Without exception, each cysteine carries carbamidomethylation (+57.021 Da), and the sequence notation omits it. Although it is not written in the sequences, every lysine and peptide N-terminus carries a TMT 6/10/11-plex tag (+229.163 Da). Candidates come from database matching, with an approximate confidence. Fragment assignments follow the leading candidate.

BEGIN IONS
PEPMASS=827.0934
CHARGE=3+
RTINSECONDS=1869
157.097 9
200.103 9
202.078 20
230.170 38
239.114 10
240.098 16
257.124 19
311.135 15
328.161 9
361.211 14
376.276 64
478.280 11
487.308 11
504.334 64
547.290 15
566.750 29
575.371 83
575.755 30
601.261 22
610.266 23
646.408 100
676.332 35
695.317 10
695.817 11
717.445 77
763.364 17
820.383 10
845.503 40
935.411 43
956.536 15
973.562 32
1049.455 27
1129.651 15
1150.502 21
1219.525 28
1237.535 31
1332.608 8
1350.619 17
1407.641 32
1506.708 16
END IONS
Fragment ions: y1 at 376.276, y2 at 504.334, y3 at 575.371, y4 at 646.408, y5 at 717.445, y6 at 845.503, y7 at 973.562, y9 at 1129.651, b1 at 361.211, b2 at 547.290, b3 at 676.332, b4 at 763.364, b5 at 820.383, b6 at 935.411, b7 at 1049.455, b8 at 1150.502, b9 at 1237.535, b10 at 1350.619, b11 at 1407.641, b12 at 1506.708, y2-NH3 at 487.308, y7-NH3 at 956.536, b9-H2O at 1219.525, b10-H2O at 1332.608, int. GV at 157.097, int. QA at 200.103, int. QQ at 257.124, int. QQA at 328.161, intact tag at 230.170
Best hit: MWESGDNTSLGVQQAAAQK
Match confidence: 99%
Molecular formula: C100[13C]8H173N27[15N]2O35S
Matched intensity: 82%
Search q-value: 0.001
Protein: Efflux transporter outer membrane subunit (EU348_06055, A0A411DKA8)
Location: 213-231
Residues the ladder does not order: none

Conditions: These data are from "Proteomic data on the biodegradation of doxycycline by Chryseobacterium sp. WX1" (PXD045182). The sample was sourced from Chryseobacterium sp. P567. Experimental condition: strain: WX1; material: cells; time: 24 h; medium: doxycycline degradation medium. Cleaved with trypsin. Acquisition: HCD on Orbitrap Exploris 480.